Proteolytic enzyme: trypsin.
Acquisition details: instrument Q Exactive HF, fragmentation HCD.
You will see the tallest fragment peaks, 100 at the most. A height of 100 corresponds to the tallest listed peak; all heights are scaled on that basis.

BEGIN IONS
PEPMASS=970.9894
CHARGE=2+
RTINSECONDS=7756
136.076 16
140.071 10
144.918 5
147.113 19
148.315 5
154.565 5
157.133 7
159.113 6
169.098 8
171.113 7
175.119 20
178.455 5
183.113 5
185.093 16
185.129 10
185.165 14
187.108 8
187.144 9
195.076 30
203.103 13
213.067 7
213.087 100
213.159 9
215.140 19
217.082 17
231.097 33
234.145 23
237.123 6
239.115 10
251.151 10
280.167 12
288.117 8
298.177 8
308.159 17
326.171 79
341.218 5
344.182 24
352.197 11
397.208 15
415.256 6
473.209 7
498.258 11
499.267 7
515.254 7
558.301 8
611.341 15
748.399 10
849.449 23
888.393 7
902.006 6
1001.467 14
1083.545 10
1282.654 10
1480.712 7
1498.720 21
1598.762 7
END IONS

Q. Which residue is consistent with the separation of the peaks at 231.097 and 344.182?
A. Between the peaks lies a gap of 113.085, matching leucine or isoleucine (L/I), for which the residue mass is 113.084.

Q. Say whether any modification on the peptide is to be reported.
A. Negative.

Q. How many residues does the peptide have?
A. Peptide length = 17 residues.

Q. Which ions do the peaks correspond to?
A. 213.087 is b2-H2O; 326.171 is b3-H2O; 231.097 is b2; 344.182 is b3; 849.449 is y7; 234.145 is y2; 1498.720 is y13; 215.140 is internal-TL; 147.113 is y1; 217.082 is internal-SE; 136.076 is imm Y; 611.341 is y5; 397.208 is y3; 185.165 is internal-LV-CO; 203.103 is a2; 352.197 is internal-THL; 498.258 is y4; 251.151 is internal-HL; 748.399 is y6; 1282.654 is y11; 239.115 is internal-TH; 1083.545 is y9; 187.144 is internal-TL-CO; 213.159 is internal-LV; 288.117 is internal-SEA; 169.098 is internal-VS-H2O; 187.108 is internal-VS; 1480.712 is y13-H2O; 499.267 is internal-FTHL; 159.113 is internal-VS-CO

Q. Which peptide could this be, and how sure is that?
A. ETLVSEAQSFTHLTYSK
Certainty: 99%

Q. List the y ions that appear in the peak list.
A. y1, y2, y3, y4, y5, y6, y7, y9, y11 and y13.